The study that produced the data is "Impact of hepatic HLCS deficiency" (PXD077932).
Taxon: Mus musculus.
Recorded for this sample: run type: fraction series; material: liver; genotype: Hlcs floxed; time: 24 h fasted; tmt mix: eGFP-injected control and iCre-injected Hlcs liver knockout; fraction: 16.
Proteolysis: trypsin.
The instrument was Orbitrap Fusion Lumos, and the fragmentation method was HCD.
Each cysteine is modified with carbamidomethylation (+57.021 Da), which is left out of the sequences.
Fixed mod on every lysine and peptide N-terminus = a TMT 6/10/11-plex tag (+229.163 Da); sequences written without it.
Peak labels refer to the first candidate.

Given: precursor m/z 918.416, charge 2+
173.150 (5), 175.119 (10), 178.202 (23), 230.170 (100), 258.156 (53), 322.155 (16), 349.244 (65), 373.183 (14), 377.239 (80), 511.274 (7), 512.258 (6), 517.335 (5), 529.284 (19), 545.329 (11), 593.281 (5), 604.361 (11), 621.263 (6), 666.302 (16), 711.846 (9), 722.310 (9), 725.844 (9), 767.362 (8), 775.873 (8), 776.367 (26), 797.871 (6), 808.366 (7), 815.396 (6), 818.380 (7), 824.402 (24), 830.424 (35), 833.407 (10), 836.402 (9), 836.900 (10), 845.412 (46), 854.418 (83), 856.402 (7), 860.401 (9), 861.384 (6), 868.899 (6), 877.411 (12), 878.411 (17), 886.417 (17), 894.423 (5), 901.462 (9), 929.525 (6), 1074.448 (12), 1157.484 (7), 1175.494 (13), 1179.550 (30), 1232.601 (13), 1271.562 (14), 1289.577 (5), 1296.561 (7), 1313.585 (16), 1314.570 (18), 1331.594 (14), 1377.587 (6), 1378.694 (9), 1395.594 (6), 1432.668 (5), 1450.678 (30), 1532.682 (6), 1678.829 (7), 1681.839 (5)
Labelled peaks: y1 175.119 | y2 322.155 | y4 593.281 | b1 377.239 | b3 545.329 | b6 894.423 | y2-CH4SO 258.156 | y3-CH4SO 373.183 | y4-CH4SO 529.284 | y7-CH4SO 878.411 | y12-CH4SO 1395.594 | b6-CH4SO 830.424 | b7-CH4SO 901.462 | b9-CH4SO 1179.550 | b11-CH4SO 1450.678 | a1 349.244 | a3 517.335 | p-CH4SO(2+) 886.417 | intact tag 230.170
Best hit: FPAM[Oxidation]SDAYDRDM[Oxidation]R, near certain
Bond coverage: 6 of 12; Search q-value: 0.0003